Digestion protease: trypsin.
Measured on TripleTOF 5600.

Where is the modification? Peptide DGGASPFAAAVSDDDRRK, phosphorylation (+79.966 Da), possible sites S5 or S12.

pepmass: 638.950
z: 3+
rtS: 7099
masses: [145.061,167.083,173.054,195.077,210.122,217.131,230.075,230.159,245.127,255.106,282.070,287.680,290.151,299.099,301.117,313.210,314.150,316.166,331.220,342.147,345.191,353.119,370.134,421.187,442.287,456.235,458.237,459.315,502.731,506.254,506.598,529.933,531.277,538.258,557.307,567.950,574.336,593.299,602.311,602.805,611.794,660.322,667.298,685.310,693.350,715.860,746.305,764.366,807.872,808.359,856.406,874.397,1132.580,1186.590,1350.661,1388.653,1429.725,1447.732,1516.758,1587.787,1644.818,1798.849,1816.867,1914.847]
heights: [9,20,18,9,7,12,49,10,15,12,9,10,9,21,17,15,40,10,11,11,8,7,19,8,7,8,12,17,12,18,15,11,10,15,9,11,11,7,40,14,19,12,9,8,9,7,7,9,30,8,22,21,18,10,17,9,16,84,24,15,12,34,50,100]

The site of modification is S5; the peptide is DGGAS[Phospho]PFAAAVSDDDRRK. y11(2+) at 602.311, y10 at 1132.580 and y13 at 1447.732 can be matched with the modification on S5, but not with it on S12.

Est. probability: 99%
Annotation: p 1914.847 | y13 1447.732 | b3 230.075 | y11(2+) 602.311 | y14(2+) 807.872 | y14-H3PO4 1516.758 | y7-NH3 874.397 | b5-H3PO4 370.134 | y10 1132.580 | b2 173.054 | b4 301.117 | y3 459.315 | y12 1350.661 | y13-H2O 1429.725 | int PF 245.127 | int RR 313.210 | y15-H3PO4 1587.787 | y16-H3PO4 1644.818 | y4 574.336 | y9(2+) 531.277 | y4(2+) 287.680 | y11-NH3 1186.590 | y3(2+) 230.159 | int PFA 316.166 | a2 145.061 | int FAA 290.151 | y4-NH3 557.307 | y5(2+) 345.191 | y3-NH3 442.287 | y13-NH3(2+) 715.860 | y11-H2O(2+) 593.299